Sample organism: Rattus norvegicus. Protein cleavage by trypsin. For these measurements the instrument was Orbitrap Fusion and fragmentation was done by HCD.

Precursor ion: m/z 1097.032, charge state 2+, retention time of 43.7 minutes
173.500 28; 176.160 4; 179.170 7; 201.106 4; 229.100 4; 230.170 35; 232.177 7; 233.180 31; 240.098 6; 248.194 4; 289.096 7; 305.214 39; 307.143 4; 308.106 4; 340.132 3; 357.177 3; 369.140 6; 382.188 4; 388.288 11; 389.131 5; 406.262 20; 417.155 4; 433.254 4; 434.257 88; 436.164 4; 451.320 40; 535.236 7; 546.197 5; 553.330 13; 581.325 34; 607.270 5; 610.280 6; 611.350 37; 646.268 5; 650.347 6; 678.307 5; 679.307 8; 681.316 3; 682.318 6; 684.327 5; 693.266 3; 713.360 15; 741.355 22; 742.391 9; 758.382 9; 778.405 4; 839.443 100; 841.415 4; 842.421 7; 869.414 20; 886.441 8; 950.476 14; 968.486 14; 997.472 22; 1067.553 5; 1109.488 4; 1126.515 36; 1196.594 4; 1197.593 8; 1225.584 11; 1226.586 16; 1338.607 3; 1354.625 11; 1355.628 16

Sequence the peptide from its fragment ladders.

Charge 2+ and m/z 1097.032 put the neutral mass of the precursor at 2192.049 Da.

y series, reading in from the C-terminus, initial value water plus a proton (19.018):
y1 451.320: +432.302 = K(+304.21)
y2 611.350: +160.030 = C(+57.02)
y3 742.391: +131.041 = M
y4 839.443: +97.052 = P
y5 968.486: +129.043 = E
y6 1067.553: +99.067 = V
y7 1196.594: +129.041 = E
From the last y ion to the intact peptide (MH+): 996.46 = a gap, left open

b fragments, read from the N-terminus, starting with one proton (1.007):
b1 434.257: +433.250 = E with the terminal +304.21
b2 581.325: +147.068 = F
b3 741.355: +160.030 = C(+57.02)
b4 869.414: +128.059 = Q
b5 997.472: +128.058 = Q
b6 1126.515: +129.043 = E
b7 1225.584: +99.069 = V
b8 1354.625: +129.041 = E

This spectrum was matched to (tmtpro)-EFC(cam)QQEVEPMC(cam)K(tmtpro), which has a computed mass of 2192.056 Da.

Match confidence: 99%
Fragment annotation:
451.32	y1
611.35	y2
742.39	y3
839.44	y4
968.49	y5
1067.55	y6
1196.59	y7
434.26	b1
581.33	b2
741.36	b3
869.41	b4
997.47	b5
1126.52	b6
1225.58	b7
1354.63	b8
950.48	y5-H2O
1109.49	b6-NH3
406.26	a1
553.33	a2
713.36	a3
841.42	a4
1197.59	a7
201.11	int. PM-CO
229.10	int. PM
289.10	int. C(cam)Q
308.11	int. FC(cam)
357.18	int. QEV
389.13	int. PMC(cam)
417.16	int. C(cam)QQ
436.16	int. FC(cam)Q
546.20	int. C(cam)QQE
305.21	cleaved tag
1226.59	b7 isotope
1355.63	b8 isotope